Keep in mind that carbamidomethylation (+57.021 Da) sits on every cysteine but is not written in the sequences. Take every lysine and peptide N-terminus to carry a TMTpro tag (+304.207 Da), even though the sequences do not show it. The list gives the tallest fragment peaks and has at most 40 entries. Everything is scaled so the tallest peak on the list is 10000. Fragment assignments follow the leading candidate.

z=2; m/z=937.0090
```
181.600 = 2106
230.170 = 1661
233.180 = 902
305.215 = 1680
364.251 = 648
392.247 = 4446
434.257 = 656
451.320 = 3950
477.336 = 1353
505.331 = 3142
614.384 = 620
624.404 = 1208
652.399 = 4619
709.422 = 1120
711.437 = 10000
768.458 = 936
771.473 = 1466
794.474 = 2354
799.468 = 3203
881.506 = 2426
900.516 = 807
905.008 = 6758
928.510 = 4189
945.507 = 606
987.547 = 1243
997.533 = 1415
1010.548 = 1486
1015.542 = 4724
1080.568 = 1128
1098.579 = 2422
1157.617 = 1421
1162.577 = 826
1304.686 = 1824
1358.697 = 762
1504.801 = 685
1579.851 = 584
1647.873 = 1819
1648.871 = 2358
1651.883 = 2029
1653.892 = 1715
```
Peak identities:
451.320 y1 +K
614.384 y2 +Y
711.437 y3 +P
945.507 y5 +SM(+15.99)
392.247 b1 +S
505.331 b2 +I
652.399 b3 +F
799.468 b4 +F
928.510 b5 +E
1015.542 b6 +S
1162.577 b7 +M(+15.99)
794.474 y4-64
881.506 y5-64
1010.548 y6-64
1157.617 y7-64
1304.686 y8-64
997.533 b6-18
1098.579 b7-64
1358.697 b9-64
364.251 a1
477.336 a2
624.404 a3
771.473 a4
900.516 a5
987.547 a6
905.008 prec-64(2+)
305.215 whole tag
Best match: SIFFESM(+15.99)PYK
Estimated confidence: very strong
Mods: oxidation on M7; Molecular formula: C76[13C]14H135N13[15N]4O23S; Calculated mass: 1871.9989 Da; Precursor error: +2.5 ppm; Bond coverage: 9 of 9; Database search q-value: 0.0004; Observed mass: 1872.003 Da; Residues the ladder does not order: none

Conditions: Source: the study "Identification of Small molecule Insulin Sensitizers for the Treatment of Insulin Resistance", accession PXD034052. The sample was taken from Mus musculus. Sample details: multiplex: pooled TMTpro-16plex channels of mixed experimental conditions. The proteins were cleaved with trypsin. The peptide ions were fragmented by HCD; the mass spectrometer was Orbitrap Eclipse.